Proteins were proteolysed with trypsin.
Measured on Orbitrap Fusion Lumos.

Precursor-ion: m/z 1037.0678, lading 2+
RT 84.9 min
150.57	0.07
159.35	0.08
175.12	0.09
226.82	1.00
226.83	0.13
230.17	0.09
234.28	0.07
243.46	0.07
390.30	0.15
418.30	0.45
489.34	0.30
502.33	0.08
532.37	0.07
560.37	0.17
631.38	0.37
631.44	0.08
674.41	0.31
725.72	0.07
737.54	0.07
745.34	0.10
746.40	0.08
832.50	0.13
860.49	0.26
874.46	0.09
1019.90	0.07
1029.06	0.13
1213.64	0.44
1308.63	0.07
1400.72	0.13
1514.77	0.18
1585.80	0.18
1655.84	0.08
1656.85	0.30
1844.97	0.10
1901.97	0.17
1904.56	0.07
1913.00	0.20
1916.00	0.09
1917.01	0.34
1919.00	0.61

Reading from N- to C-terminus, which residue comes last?
Arginine, i.e. R.

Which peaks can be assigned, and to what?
{"175.12": "y1", "502.33": "y4", "631.38": "y5", "746.40": "y6", "874.46": "y7", "1213.64": "y10", "1655.84": "y14", "418.30": "b1", "489.34": "b2", "560.37": "b3", "674.41": "b4", "860.49": "b5", "390.30": "a1", "532.37": "a3", "832.50": "a5"}

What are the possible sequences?
(tmtpro)-LAANWPLEQDELLTR
Assignment confidence: secure
Lower-ranked matches: none

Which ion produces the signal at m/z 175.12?
The ion y1 accounts for m/z 175.12: the last residue (R), charge 1+.

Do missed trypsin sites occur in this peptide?
No, none.